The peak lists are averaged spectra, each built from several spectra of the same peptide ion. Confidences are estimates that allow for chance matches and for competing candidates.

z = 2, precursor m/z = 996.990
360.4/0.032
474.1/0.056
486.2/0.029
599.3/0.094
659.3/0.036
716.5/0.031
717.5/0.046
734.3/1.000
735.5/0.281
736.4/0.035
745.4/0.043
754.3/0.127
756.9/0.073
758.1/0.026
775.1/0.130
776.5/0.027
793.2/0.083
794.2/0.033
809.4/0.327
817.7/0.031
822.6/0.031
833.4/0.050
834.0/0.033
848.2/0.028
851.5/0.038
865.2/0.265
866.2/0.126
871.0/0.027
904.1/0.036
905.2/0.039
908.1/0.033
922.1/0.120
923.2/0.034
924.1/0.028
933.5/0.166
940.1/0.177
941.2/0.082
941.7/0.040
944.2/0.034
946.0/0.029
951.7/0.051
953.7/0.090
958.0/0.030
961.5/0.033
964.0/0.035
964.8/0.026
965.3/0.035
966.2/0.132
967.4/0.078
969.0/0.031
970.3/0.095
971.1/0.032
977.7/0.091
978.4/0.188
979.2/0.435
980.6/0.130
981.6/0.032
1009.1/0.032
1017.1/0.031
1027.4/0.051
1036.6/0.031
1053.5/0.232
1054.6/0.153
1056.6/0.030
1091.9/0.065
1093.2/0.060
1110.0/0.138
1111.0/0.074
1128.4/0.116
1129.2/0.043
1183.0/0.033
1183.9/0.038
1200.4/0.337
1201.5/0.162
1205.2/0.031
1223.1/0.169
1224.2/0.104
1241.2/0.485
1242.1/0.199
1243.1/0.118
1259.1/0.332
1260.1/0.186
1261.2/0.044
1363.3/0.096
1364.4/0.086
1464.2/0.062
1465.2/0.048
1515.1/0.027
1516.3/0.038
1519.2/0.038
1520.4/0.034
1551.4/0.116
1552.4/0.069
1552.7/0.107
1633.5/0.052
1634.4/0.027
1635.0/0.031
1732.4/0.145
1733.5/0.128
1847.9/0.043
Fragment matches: 474.1 (y4+), 734.3 (y6+ +PY), 865.2 (y7+ +M), 966.2 (y8+ +T), 1053.5 (y9+ +S), 1200.4 (y10+ +F), 1363.3 (y11+ +Y), 1551.4 (y13+ +ST), 961.5 (y17++), 793.2 (b8+), 940.1 (b9+ +F), 1027.4 (b10+ +S), 1128.4 (b11+ +T), 1259.1 (b12+ +M), 1732.4 (b16+), 848.2 (y7-NH3+), 775.1 (b8-H2O+), 922.1 (b9-H2O+), 1241.2 (b12-H2O+), 794.2 (b8+ M+1), 866.2 (y7+ M+1), 923.2 (b9-H2O+ M+1), 941.2 (b9+ M+1), 1054.6 (y9+ M+1), 1201.5 (y10+ M+1), 1242.1 (b12-H2O+ M+1), 1260.1 (b12+ M+1), 1364.4 (y11+ M+1), 1552.4 (y13+ M+1), 1733.5 (b16+ M+1)
Potential peptides:
1. AISAVSTYFSTMPYNVNK (confidence 99%)
Modifications: none
Theoretical neutral mass: 1991.9663 Da
Intensity explained: 52%
Organism: Schizosaccharomyces pombe

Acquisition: In terms of species, the sample is from Schizosaccharomyces pombe. Fragmentation technique: CID. Fragment tolerance: 0.5 m/z.